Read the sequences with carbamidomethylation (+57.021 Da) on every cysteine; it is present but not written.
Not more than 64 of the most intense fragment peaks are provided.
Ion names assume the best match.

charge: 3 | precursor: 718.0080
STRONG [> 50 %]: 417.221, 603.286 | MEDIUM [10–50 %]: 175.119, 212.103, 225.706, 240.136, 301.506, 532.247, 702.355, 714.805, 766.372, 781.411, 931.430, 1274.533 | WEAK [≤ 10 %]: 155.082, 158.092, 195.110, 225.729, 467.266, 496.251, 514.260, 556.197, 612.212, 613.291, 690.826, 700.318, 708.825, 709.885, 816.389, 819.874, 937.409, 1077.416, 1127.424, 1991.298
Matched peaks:
- y6+, 603.286
- y4+, 417.221
- y1+, 175.119
- y5+, 532.247
- y7+, 702.355
- y16++, 714.805
- int(GPG), 212.103
- b8+, 781.411
- y9+, 931.430
- b2-H2O+, 240.136
- y14+, 1274.533
- b17-H2O++, 766.372
- y8+, 816.389
- b5+, 514.260
- int(GP), 155.082
- y18++, 819.874
- y1-NH3+, 158.092
- b5-H2O+, 496.251
Shortlist:
  EKANAPIGPGGGGDDNVADGNAR - 99%
PTMs: none
Monoisotopic mass: 2150.9941 Da
Share of listed intensity explained: 73%
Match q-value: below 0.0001
Neutral mass: 2151.002 Da

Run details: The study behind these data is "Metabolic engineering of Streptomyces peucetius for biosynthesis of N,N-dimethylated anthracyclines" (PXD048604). Sample species: Streptomyces peucetius subsp. caesius. Digested with trypsin. Which instrument and fragmentation? Q Exactive HF and HCD.